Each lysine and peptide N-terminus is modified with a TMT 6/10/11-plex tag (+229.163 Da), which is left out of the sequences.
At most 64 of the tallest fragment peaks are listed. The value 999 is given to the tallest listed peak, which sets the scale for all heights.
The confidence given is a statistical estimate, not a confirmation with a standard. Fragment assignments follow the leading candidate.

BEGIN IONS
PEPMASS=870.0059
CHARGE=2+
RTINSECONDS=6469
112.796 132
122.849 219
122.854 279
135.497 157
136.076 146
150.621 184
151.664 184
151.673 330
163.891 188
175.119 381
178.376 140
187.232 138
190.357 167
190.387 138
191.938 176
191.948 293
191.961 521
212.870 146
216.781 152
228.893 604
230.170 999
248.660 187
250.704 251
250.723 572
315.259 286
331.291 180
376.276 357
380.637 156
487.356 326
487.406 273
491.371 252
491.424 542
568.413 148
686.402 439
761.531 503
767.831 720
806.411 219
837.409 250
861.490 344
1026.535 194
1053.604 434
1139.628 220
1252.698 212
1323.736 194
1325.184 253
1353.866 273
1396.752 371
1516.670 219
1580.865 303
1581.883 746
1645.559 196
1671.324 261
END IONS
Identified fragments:
y1	175.119
y9	1053.604
y13	1396.752
b5	686.402
b8	1026.535
b9	1139.628
b10	1252.698
b11	1323.736
a1	315.259
p-NH3^2	861.490
cleaved tag	230.170
Putative IDs:
1. LGGTQPENLIAIQR 99%
Chemical formula: C73[13C]4H132N21[15N]O23 | Theoretical neutral mass: 1737.9940 Da | Share of listed intensity explained: 26% | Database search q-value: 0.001 | Residues the ladder does not order: G2-Q5, P6-N8, I12-Q13

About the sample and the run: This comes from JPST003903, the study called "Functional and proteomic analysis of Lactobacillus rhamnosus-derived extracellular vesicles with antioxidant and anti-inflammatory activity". The sample is from Lacticaseibacillus rhamnosus. Recorded for this sample: strain: BS-Pro-8 (KCTC 15876BP); material: bacterial vesicles (extracellular vesicles and cell-derived vesicles, pooled); method: TMT 6-plex, nano-LC C18, Orbitrap Exploris 480; tmt channels: extracellular vesicles and cell-derived vesicles. Protease for the digest: trypsin. Fragment ions were generated by HCD.